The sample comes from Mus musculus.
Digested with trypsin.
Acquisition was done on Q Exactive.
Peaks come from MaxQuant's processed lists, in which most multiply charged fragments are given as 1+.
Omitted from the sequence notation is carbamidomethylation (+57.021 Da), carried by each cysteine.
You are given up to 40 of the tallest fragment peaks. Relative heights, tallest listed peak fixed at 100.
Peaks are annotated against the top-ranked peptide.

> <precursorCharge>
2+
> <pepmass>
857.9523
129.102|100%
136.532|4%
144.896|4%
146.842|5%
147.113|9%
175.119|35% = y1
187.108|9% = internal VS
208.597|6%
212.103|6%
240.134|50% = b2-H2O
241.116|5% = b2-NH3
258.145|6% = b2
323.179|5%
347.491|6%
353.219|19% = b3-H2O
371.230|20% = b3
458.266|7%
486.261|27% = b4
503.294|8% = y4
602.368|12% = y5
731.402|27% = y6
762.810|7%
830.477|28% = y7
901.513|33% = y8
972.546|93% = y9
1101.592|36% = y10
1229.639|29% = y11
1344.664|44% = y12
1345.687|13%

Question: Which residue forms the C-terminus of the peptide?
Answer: R (arginine).

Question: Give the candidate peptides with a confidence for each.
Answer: KEIDQEAAVEVSQLR
Estimated probability: 0.99

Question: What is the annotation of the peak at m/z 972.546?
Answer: You are looking at y9 at m/z 972.546, which corresponds to the last 9 residues (AAVEVSQLR), charge 1+.

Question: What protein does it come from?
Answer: Cytochrome b-c1 complex subunit Rieske, mitochondrial (Uqcrfs1, Q9CR68), residues 182 to 196.

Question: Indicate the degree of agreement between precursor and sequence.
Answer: Calculation gives m/z 857.9521, hence an error of +0.2 ppm.

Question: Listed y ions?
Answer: y1, y4, y5, y6, y7, y8, y9, y10, y11 and y12.